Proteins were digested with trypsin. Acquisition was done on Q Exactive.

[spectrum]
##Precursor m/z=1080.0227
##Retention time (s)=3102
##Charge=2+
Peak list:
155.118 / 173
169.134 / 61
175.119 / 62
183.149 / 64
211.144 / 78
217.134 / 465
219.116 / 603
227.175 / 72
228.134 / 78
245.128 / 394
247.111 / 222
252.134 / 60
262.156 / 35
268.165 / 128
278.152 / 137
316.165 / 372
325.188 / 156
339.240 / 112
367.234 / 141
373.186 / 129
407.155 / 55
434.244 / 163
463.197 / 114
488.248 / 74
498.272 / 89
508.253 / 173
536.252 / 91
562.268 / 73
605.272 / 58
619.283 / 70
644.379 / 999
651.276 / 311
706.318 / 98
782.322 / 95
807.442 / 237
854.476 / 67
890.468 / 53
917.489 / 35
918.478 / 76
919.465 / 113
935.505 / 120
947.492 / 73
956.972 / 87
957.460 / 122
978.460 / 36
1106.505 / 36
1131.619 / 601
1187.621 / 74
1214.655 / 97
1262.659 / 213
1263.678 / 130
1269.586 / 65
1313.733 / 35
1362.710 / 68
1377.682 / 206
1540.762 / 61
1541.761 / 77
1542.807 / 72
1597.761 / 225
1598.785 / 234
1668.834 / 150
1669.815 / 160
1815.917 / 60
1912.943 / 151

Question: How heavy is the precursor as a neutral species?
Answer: 2158.031 Da, calculated as (m/z − 1.00728) × 2.

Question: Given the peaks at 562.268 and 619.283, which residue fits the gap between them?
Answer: The spacing comes out at 57.015. That corresponds to glycine (G), residue mass 57.021.

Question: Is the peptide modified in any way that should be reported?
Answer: Yes. The peptide carries the following: oxidation on M1.

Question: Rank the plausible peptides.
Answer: M(ox)VPFAGYDMPVQYPLGVMK
Confidence: 99%

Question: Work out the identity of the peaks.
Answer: 183.149 (int PL-CO), 211.144 (int PL), 217.134 (int PF-CO), 219.116 (a2), 228.134 (int VQ), 245.128 (int PF), 247.111 (b2), 268.165 (int PLG), 278.152 (y2), 316.165 (a3), 325.188 (int PVQ), 367.234 (int PLGV), 373.186 (int PFAG), 407.155 (int AGYD), 434.244 (y4), 488.248 (int PVQY), 498.272 (b5-CH4SO), 536.252 (int PFAGY), 562.268 (b5), 619.283 (b6), 644.379 (y6), 651.276 (int PFAGYD), 807.442 (y7), 918.478 (y8-NH3), 935.505 (y8), 956.972 (y17^2), 1131.619 (y10), 1262.659 (y11), 1377.682 (y12), 1540.762 (y13), 1541.761 (y13 13C), 1597.761 (y14), 1668.834 (y15), 1815.917 (y16), 1912.943 (y17)

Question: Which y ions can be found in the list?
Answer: y2, y4, y6, y7, y8, y10, y11, y12, y13, y14, y15, y16 and y17.

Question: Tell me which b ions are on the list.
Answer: b2, b5 and b6.

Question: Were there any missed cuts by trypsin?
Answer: Missed cleavages: none.